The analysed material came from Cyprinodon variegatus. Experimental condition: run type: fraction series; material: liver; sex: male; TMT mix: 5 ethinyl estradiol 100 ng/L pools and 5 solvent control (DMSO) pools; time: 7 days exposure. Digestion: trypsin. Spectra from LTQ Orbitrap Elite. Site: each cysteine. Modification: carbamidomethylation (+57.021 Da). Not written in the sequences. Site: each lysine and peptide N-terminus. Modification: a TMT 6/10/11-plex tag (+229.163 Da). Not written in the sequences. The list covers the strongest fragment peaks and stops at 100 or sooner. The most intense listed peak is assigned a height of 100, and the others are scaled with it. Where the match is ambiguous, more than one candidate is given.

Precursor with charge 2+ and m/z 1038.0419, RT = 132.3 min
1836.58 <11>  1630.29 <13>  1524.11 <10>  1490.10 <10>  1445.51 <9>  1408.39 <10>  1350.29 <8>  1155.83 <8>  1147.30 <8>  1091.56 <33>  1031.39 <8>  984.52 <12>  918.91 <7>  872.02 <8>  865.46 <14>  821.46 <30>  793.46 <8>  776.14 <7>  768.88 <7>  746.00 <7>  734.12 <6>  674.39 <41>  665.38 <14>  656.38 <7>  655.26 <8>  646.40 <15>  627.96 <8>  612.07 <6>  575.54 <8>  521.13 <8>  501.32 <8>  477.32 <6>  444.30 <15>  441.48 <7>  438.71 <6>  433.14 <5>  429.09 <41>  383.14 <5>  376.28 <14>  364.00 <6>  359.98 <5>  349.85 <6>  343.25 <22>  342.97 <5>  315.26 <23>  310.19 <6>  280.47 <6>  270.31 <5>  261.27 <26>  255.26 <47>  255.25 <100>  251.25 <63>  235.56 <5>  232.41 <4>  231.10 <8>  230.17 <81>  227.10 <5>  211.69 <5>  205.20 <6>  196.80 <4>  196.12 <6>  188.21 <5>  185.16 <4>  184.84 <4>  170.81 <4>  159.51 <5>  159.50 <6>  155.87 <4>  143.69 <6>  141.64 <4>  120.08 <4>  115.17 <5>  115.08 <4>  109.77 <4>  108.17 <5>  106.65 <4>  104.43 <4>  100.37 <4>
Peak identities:
imm(F) 120.08
tag ion 230.17
a1 315.26
b1 343.25
y1 376.28
b2 444.30
y2 477.32
a4 646.40
b4-H2O 656.38
y4 665.38
b4 674.39
a5 793.46
b5 821.46
y6 865.46
b6 984.52
y8 1091.56
Ranking:
1) ITTEFYPEAEGMTK	near certain
Modified residues: only the fixed ones
Formula: C88[13C]8H149N17[15N]2O29S
Calculated monoisotopic mass: 2074.0698 Da
Error: -0.3 ppm
Intensity explained: 35%
Bonds covered: 9 of 13
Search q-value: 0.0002
Species: Cyprinodon variegatus
Observed mass: 2074.069 Da